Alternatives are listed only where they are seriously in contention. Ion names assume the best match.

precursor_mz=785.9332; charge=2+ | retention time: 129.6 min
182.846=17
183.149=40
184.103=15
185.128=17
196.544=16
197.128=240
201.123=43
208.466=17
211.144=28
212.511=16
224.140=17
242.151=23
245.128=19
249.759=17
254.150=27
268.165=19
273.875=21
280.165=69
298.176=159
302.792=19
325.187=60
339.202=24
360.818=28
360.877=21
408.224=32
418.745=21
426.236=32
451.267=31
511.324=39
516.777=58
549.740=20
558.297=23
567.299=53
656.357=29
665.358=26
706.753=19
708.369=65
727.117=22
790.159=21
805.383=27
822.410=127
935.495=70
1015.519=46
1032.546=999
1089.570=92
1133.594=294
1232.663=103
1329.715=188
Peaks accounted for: y3 (451.267) | y6 (708.369) | y7 (822.410) | y8 (935.495) | y9 (1032.546) | y9^2+ (516.777) | y10 (1133.594) | y10^2+ (567.299) | y11 (1232.663) | y12 (1329.715) | y12^2+ (665.358) | b3 (242.151) | b4 (339.202) | y7-NH3 (805.383) | y9-NH3 (1015.519) | y10-H2O^2+ (558.297) | y12-H2O^2+ (656.357) | b3-H2O (224.140) | internal LP-CO (183.149) | internal PV (197.128) | internal VT (201.123) | internal LP (211.144) | internal GLP (268.165) | internal PVT-H2O (280.165) | internal PVT (298.176) | internal PIN (325.187) | internal TPIN (426.236)
First choice: AGLPVTPINGAEYLR (firm, 99%)
Molecular formula: C71H115N19O21
Monoisotopic mass: 1569.8515 Da
Error: +0.2 ppm
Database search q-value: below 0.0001
Protein's organism: Chlorobaculum tepidum

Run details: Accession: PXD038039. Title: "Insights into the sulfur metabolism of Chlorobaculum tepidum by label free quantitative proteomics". In terms of species, the sample is from Chlorobaculum tepidum TLS. Sample details: material: whole cell lysate; time: 20 hours post incubation. Proteins were cut into peptides with trypsin. Fragmentation | HCD.